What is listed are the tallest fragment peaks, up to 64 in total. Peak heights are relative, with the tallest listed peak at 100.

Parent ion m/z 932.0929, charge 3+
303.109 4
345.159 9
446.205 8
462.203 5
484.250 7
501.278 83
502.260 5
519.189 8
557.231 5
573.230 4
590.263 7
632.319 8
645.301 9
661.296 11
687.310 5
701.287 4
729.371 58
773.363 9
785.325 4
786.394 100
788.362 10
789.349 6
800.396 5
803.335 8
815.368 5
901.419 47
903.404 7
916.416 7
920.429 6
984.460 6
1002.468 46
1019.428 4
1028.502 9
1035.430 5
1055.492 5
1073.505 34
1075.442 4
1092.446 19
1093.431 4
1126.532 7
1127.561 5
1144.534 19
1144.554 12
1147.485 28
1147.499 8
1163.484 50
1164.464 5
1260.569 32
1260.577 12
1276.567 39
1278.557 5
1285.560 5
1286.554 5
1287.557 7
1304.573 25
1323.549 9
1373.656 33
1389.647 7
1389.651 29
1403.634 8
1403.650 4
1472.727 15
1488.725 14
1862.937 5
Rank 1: NM[Oxidation]VTGAAQ[Deamidated]MDGAILVC[Carbamidomethyl]AATDGPMPQTR selected as M+1
ID confidence: favoured
Other possibilities: none
Assignments:
786.394 y(7)
501.278 y(4)
729.371 y(6)
901.419 y(8)
1002.468 y(9)
1073.505 y(10)
1304.573 y(12)
1144.534 y(11)
661.296 b(7)
632.319 y(5)
1403.634 y(13)
590.263 b(6)
1126.532 y(11)-H2O
1287.557 y(12)-NH3
484.250 y(4)-NH3
984.460 y(9)-H2O
462.203 b(4)
1164.464 b(12)
1286.554 y(12)-H2O
1055.492 y(10)-H2O
573.230 b(6)-NH3
1093.431 b(11)

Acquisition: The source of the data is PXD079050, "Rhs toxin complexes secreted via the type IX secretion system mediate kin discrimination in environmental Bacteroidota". This sample is of Chryseobacterium nematophagum origin. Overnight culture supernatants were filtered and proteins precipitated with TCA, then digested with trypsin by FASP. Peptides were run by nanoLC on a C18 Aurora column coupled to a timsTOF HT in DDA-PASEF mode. Sample conditions: material: culture supernatant (secreted proteins); time: overnight culture; extract: TCA precipitation. Digestion enzyme: trypsin. The data come from timsTOF HT.